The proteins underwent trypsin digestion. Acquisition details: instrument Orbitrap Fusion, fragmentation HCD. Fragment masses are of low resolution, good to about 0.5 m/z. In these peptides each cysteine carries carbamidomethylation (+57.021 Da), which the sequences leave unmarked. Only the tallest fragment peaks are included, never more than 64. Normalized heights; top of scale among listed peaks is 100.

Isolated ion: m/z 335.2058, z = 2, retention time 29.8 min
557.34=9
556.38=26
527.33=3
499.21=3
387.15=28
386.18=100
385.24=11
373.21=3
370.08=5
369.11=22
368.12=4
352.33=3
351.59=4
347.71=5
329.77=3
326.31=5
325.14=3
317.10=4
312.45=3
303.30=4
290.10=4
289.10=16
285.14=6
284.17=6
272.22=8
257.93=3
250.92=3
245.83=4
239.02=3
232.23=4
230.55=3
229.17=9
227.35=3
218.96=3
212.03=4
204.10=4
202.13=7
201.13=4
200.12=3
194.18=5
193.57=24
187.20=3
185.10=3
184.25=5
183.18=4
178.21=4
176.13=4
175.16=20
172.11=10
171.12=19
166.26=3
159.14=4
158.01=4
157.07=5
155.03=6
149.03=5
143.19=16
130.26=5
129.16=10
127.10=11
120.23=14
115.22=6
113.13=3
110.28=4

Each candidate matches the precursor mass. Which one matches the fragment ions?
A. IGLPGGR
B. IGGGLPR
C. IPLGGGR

A

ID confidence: 0.99
Matched peaks:
175.16 → y1
289.10 → y3
386.18 → y4
193.57 → y4^2
556.38 → y6
171.12 → b2
284.17 → b3
157.07 → y1-H2O
143.19 → a2
387.15 → y4 M+1
557.34 → y6 M+1